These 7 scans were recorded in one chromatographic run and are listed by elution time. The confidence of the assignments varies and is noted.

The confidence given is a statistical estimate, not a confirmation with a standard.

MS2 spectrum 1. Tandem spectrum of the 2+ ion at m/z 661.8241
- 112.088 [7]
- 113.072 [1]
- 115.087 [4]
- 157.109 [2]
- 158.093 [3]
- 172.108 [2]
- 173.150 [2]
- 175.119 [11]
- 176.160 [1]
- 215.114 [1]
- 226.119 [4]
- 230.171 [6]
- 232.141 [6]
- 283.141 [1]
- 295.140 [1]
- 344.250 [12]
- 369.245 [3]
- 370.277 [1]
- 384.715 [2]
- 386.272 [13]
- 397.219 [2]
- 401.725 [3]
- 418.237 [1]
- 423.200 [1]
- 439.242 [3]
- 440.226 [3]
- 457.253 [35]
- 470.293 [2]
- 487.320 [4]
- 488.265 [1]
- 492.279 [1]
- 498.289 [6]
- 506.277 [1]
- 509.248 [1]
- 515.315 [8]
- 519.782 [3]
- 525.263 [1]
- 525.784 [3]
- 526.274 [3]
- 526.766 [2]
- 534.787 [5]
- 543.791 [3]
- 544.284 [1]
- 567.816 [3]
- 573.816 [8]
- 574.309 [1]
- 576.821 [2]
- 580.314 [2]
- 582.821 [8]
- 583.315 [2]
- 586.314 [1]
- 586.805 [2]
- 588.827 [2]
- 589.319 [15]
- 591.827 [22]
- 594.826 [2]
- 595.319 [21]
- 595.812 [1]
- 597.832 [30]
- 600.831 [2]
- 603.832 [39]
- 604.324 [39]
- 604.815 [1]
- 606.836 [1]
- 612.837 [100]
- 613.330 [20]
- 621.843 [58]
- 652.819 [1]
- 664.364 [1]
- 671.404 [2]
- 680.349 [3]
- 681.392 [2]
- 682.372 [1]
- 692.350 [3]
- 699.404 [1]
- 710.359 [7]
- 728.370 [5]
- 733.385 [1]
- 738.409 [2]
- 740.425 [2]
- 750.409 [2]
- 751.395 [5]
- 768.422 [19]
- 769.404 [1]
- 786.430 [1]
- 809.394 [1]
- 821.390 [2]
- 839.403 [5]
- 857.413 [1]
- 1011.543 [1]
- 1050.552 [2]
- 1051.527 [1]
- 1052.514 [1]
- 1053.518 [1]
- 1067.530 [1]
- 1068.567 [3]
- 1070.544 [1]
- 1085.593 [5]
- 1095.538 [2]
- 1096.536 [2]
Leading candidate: (+229.16)-REPSS(+79.97)PQGR
Reliability: near certain, 98%
Next best: nothing close
Precursor error: -0.5 ppm; Intensity explained: 40%; Neutral mass: 1321.634 Da; Order not shown by the fragments: P3-S4, P6-Q7
Peak identities: imm. R-NH3 112.09; y1-H2O 157.11; y1-NH3 158.09; y1 175.12; y2-NH3 215.11; tag ion 230.17; y2 232.14; int(PQG) 283.14; b5-H3PO4²⁺ 384.72; b1 386.27; y4-H2O 439.24; y4-NH3 440.23; y4 457.25; a2 487.32; b2-NH3 498.29; b2 515.32; b8-H3PO4²⁺ 525.78; y5-H3PO4 526.27; p-H3PO4²⁺ 612.84; p-H2O²⁺ 652.82; a4 671.40; b4-H2O 681.39; b4-NH3 682.37; b4 699.40; y7-H3PO4 710.36; b5-H3PO4 768.42; y8-H3PO4 839.40; b8-H3PO4 1050.55

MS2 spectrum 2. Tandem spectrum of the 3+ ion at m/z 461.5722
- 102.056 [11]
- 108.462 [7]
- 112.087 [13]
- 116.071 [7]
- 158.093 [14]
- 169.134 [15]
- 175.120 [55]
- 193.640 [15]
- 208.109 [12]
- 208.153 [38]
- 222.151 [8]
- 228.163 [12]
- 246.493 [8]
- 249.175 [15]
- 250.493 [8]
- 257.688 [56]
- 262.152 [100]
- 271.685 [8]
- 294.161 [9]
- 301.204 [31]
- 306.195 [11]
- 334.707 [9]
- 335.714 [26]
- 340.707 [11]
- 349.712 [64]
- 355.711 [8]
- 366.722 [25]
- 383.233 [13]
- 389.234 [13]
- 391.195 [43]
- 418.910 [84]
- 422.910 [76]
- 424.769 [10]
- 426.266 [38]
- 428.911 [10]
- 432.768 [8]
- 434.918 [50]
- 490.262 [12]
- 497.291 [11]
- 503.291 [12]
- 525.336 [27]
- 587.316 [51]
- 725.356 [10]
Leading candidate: (+229.16)-RGVSS(+79.97)PVESR
Reliability: toss-up, 60%
Next best: (+229.16)-RGVS(+79.97)SPVESR (toss-up, 40%)
The doubt is over which residue is modified.
Neutral mass: 1381.695 Da
Peak identities for the leading candidate: imm. E 102.06; imm. R-NH3 112.09; y1-NH3 158.09; y1 175.12; b1²⁺ 193.64; b2²⁺ 222.15; y2 262.15; b3²⁺ 271.69; y5²⁺ 294.16; b4-H2O²⁺ 306.20; b5-H3PO4²⁺ 349.71; y3 391.20; b2-NH3 426.27; p-H3PO4³⁺ 428.91; y4 490.26; b3-NH3 525.34; y5 587.32

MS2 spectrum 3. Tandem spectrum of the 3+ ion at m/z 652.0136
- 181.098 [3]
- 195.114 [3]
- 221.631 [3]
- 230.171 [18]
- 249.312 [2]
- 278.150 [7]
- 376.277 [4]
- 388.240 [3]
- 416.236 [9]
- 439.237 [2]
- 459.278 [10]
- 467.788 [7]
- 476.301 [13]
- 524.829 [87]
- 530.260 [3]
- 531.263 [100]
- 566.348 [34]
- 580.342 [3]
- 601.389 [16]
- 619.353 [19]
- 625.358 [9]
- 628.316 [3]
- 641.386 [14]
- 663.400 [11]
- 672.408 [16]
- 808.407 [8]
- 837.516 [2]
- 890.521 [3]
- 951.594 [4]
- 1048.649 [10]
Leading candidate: (+229.16)-GEDPPT(+79.97)PPPRPQK(+229.16)
Reliability: near certain, 99%
Next best: nothing close
Precursor error: +3.2 ppm; Intensity explained: 82%; Neutral mass: 1953.019 Da; Order not shown by the fragments: G1-E2, P5-T6, P8-R10, P11-Q12
Peak identities: int(PP) 195.11; tag ion 230.17; y1 376.28; a2 388.24; b2 416.24; y6-NH3²⁺ 467.79; y6²⁺ 476.30; y7²⁺ 524.83; b3 531.26; y8-H3PO4²⁺ 566.35; y3 601.39; p-H3PO4³⁺ 619.35; b4 628.32; y10-H3PO4²⁺ 663.40; b6-H3PO4 808.41; y5-NH3 837.52; y6 951.59; y7 1048.65

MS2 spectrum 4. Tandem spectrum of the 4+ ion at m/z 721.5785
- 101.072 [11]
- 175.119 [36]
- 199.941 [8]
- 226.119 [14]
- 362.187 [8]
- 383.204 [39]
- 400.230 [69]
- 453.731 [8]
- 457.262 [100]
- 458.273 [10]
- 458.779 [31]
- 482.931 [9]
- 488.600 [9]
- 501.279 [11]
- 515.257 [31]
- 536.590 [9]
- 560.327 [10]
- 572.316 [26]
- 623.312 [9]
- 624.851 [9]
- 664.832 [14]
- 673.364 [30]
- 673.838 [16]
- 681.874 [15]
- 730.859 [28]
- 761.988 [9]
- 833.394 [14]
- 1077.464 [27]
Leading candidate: (+229.16)-SGT(+79.97)PPRPGSVTNM(+15.99)QADEC(+57.02)TATPQR
Reliability: likely, 75%
Next best: (+229.16)-S(+79.97)GTPPRPGSVTNM(+15.99)QADEC(+57.02)TATPQR (long shot, 15%)
The doubt is over which residue is modified.
Neutral mass: 2882.285 Da
Peak identities for the leading candidate: imm. Q 101.07; y1 175.12; int(PQ) 226.12; y3-NH3 383.20; y3 400.23; b3-H3PO4 457.26; y4 501.28; y5 572.32; b10²⁺ 623.31; b11-H3PO4²⁺ 624.85; b11-H2O²⁺ 664.83; y6 673.36; b11²⁺ 673.84; b12-H3PO4²⁺ 681.87; b12²⁺ 730.86; y7 833.39; y9 1077.46

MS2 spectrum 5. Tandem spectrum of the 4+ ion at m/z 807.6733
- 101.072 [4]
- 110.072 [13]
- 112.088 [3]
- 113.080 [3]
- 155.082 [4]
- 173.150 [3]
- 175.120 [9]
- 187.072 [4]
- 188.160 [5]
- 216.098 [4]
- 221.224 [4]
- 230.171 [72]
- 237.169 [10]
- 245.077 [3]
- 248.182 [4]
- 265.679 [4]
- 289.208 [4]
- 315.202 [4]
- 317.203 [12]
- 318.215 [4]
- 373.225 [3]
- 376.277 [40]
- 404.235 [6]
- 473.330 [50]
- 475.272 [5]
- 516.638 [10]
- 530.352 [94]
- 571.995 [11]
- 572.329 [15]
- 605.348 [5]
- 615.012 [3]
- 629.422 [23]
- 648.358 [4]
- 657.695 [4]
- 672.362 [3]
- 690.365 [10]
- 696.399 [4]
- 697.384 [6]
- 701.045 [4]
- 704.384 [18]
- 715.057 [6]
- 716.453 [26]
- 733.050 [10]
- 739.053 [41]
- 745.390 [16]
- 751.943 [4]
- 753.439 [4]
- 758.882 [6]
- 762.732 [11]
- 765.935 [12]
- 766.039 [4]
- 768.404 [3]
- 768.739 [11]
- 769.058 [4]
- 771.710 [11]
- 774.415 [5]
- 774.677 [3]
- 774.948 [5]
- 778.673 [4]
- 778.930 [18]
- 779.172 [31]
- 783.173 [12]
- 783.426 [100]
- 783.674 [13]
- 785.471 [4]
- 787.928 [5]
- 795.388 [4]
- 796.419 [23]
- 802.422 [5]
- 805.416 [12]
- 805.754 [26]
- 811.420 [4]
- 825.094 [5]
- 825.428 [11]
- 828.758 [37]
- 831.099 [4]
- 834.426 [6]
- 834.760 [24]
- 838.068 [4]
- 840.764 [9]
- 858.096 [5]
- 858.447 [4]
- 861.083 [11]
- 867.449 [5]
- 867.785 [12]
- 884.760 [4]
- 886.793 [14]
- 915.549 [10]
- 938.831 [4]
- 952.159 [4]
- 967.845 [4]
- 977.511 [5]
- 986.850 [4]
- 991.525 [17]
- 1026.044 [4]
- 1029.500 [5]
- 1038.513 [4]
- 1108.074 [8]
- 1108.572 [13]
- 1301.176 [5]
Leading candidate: (+229.16)-SSAGTGLSSGK(+229.16)RPS(+79.97)QEEDAQSVGPK(+229.16)
Reliability: very likely, 85%
Next best: (+229.16)-SSAGTGLS(+79.97)SGK(+229.16)RPSQEEDAQSVGPK(+229.16) (long shot, 5%)
The doubt is over which residue is modified.
Precursor error: +6.2 ppm; Intensity explained: 39%; Neutral mass: 3226.664 Da; Order not shown by the fragments: G4-G6, L7-S9, G10-K11, P13-D18
Peak identities for the leading candidate: imm. Q 101.07; imm. R-NH3 112.09; int(SAG) 216.10; tag ion 230.17; y2²⁺ 237.17; y3²⁺ 265.68; a1 289.21; b1 317.20; y1 376.28; b2 404.24; y2 473.33; b3 475.27; b12³⁺ 516.64; y3 530.35; y4 629.42; b6 690.37; b11²⁺ 696.40; y5 716.45; b12-NH3²⁺ 765.94; b18³⁺ 771.71; p-H3PO4⁴⁺ 783.17; b19³⁺ 795.39; y7 915.55; b9 977.51; b18-H3PO4²⁺ 1108.07; b18-H3PO4²⁺ 13C 1108.57

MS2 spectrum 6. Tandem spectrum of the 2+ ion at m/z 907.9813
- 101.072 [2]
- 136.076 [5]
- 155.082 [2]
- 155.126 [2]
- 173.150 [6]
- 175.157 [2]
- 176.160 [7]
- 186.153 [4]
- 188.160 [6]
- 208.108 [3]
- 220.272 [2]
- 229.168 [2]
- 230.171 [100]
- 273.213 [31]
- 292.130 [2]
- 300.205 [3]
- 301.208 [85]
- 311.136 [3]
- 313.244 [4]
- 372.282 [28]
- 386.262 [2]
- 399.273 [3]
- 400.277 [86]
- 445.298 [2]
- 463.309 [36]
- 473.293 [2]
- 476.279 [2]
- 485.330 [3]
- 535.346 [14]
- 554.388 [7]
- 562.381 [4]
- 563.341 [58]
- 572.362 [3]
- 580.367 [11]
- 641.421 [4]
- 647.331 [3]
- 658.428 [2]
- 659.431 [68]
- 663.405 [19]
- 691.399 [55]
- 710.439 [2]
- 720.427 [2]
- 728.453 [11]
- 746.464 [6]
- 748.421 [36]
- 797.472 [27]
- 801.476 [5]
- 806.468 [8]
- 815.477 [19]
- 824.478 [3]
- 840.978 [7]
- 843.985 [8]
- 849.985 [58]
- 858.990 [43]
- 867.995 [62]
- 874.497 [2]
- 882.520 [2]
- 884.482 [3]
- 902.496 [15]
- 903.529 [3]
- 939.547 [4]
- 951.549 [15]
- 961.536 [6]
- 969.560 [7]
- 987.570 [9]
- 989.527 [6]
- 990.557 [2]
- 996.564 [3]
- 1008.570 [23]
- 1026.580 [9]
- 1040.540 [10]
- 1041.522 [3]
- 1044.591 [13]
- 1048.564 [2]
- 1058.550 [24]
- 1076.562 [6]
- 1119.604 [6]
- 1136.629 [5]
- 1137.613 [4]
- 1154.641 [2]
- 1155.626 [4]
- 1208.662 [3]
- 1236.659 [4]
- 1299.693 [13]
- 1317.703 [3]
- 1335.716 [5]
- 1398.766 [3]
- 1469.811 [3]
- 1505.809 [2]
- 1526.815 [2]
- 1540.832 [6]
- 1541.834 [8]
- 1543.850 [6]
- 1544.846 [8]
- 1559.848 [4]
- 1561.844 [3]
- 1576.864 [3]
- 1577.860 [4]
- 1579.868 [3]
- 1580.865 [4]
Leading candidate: (+229.16)-AVYQGPGSS(+79.97)PVK(+229.16)S
Reliability: very likely, 95%
Next best: nothing close
Precursor error: +5.5 ppm; Intensity explained: 64%; Neutral mass: 1813.948 Da; Order not shown by the fragments: P6-G7, K12-S13
Peak identities: imm. Q 101.07; imm. Y 136.08; int(GP) 155.08; tag ion 230.17; a1 273.21; int(YQ) 292.13; b1 301.21; a2 372.28; b2 400.28; y2-H2O 445.30; y2 463.31; a3 535.35; int(PVK(+229.16)) 554.39; y3 562.38; b3 563.34; y4-H2O 641.42; y4 659.43; a4 663.41; b4 691.40; a5 720.43; y5-H3PO4 728.45; b5 748.42; b12-H3PO4²⁺ 806.47; y6-H3PO4 815.48; p-H3PO4²⁺ 858.99; a7 874.50; b7-H2O 884.48; b7 902.50; a8 961.54; y8-H3PO4 969.56; b8 989.53; y9-H3PO4 1026.58; b9-H3PO4 1058.55; y10-H3PO4 1154.64; y11-H3PO4 1317.70

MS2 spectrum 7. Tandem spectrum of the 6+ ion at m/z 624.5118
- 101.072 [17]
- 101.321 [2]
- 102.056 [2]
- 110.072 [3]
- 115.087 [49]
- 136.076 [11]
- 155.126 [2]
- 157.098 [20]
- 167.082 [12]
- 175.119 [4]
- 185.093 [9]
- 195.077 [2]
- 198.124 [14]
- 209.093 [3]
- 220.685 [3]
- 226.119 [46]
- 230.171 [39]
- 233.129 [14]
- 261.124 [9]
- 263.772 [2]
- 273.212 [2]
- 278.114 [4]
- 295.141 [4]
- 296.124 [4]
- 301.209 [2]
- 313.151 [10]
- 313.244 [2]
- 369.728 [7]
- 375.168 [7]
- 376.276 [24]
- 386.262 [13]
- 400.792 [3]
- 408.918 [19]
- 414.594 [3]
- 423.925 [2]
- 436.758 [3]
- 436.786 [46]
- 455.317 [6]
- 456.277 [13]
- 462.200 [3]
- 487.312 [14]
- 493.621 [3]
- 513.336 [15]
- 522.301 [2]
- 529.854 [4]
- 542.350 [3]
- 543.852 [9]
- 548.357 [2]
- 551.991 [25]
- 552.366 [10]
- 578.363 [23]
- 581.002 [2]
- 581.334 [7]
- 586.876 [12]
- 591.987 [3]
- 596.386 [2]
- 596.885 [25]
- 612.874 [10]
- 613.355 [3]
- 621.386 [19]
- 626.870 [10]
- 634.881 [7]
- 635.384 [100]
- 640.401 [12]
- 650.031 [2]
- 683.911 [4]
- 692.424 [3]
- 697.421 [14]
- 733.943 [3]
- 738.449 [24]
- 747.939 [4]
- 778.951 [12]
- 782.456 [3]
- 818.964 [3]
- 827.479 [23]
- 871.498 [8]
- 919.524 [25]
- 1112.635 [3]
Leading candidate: (+229.16)-AVK(+229.16)DTLS(+79.97)NPQSPQPSPYNSPK(+229.16)PQHK(+229.16)
Reliability: near certain, 98%
Next best: nothing close
Precursor error: +5.6 ppm; Intensity explained: 73%; Neutral mass: 3741.027 Da; Order not shown by the fragments: V2-D4, S7-Q13, P22-Q23
Peak identities: imm. Q 101.07; imm. H 110.07; imm. Y 136.08; int(SP-CO) 157.10; int(SP-H2O) 167.08; int(SP) 185.09; int(PQ-CO) 198.12; int(PQ) 226.12; tag ion 230.17; int(PY-CO) 233.13; int(PY) 261.12; a1 273.21; int(YN) 278.11; int(PQS-H2O) 295.14; b1 301.21; int(PQS) 313.15; y4²⁺ 369.73; int(PYN) 375.17; y1 376.28; b4²⁺ 436.79; int(PK(+229.16)) 455.32; int(SPYN) 462.20; b5²⁺ 487.31; y2 513.34; int(SPK(+229.16)) 542.35; b6²⁺ 543.85; y5²⁺ 548.36; y10³⁺ 551.99; b7-H3PO4²⁺ 578.36; y11³⁺ 581.00; y6²⁺ 596.89; y12³⁺ 613.36; b8-H3PO4²⁺ 635.38; y7²⁺ 640.40; b9-H3PO4²⁺ 683.91; y8²⁺ 697.42; y4 738.45; b10-H3PO4²⁺ 747.94; y9²⁺ 778.95; y10-NH3²⁺ 818.96; y10²⁺ 827.48; y12²⁺ 919.52

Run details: Derived from Mus musculus. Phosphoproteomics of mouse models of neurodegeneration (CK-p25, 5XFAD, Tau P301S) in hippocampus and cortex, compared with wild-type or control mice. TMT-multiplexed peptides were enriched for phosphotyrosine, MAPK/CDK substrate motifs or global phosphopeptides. Conditions of this sample: method: TMT labelled, phosphopeptide enrichment, LC-MS/MS. Enzyme: trypsin. Fragmentation technique: HCD.